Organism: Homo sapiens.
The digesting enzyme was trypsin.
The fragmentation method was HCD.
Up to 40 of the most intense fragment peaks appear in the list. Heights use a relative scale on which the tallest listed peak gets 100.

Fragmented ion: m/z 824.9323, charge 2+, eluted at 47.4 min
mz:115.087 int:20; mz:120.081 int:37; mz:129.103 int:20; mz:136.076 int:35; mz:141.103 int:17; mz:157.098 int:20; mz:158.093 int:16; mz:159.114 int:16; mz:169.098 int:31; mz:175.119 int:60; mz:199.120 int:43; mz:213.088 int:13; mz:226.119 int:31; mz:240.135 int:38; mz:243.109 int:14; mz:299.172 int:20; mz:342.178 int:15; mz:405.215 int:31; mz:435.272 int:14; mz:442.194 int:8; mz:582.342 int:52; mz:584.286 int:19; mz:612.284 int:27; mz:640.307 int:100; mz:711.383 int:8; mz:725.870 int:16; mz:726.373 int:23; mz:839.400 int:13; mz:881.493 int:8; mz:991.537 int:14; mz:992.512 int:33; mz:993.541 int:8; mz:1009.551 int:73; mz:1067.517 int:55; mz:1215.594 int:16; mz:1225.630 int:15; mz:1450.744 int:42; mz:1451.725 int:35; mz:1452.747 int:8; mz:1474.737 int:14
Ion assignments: 120.081 (immonium F), 158.093 (y1-NH3), 175.119 (y1), 199.120 (b1), 226.119 (int. PQ), 299.172 (int. QAV), 435.272 (y3), 442.194 (int. PQTD), 582.342 (y4), 640.307 (b5), 711.383 (y5), 725.870 (y12++), 726.373 (y12++ M+1), 839.400 (b7), 881.493 (y7), 991.537 (y8-H2O), 992.512 (y8-NH3), 1009.551 (y8), 1067.517 (b9), 1225.630 (y10), 1450.744 (y12), 1474.737 (b12)
Best match: (+42.01)-RPQTDQAVEFFIR
Match confidence: 90%
Modifications: acetylation on the N-terminus; Molecular formula: C74H113N21O22; Calculated monoisotopic mass: 1647.8369 Da; Mass error: +8.0 ppm; Matched intensity: 64%; Neutral mass: 1647.850 Da